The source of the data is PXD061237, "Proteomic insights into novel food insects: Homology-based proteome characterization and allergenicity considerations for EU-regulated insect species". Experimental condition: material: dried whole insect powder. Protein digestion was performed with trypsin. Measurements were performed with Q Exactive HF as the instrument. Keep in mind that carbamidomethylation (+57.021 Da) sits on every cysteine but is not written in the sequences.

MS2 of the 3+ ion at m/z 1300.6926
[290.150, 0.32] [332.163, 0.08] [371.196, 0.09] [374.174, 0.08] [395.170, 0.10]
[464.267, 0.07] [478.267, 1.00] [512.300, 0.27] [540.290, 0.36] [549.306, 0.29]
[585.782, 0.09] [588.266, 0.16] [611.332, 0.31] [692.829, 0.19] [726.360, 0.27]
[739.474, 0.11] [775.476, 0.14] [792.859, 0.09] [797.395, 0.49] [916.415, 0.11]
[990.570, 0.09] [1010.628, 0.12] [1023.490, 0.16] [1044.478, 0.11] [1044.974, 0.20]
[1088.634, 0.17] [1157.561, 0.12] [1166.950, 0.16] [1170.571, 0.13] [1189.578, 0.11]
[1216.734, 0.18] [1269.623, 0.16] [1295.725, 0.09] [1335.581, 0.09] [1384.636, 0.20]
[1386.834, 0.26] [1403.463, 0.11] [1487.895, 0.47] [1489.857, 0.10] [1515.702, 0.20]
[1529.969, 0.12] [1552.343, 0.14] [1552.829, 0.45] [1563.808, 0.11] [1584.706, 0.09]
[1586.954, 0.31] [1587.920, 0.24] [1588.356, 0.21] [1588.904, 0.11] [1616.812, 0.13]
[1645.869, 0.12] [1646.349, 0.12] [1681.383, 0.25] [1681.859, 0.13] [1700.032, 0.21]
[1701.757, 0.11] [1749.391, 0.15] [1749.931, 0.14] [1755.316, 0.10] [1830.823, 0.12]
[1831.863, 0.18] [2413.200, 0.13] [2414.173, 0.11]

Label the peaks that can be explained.
y4 = 478.267 | y5 = 549.306 | y7 = 775.476 | y10 = 1088.634 | y11 = 1216.734 | y13 = 1386.834 | y14 = 1487.895 | y15 = 1586.954 | y16 = 1700.032 | y28^2 = 1552.343 | y32^2 = 1749.391 | b3 = 290.150 | b5 = 540.290 | b6 = 611.332 | b7 = 726.360 | b8 = 797.395 | b10 = 1023.490 | b11 = 1170.571 | b11^2 = 585.782 | b12 = 1269.623 | b13 = 1384.636 | b13^2 = 692.829 | b14 = 1515.702 | b17 = 1830.823 | b19^2 = 1044.478 | b21^2 = 1157.561 | b22 = 2413.200 | b15-18 = 1584.706 | b15-18^2 = 792.859 | a5 = 512.300 | int(APY) = 332.163 | int(PEF) = 374.174 | int(HADA) = 395.170 | int(PEFVD) = 588.266 | b19^2 iso1 = 1044.974

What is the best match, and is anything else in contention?
FAAIHADAPEFVDMSVEQEILVTGIKVVDLLAPYAK
How sure: 0.99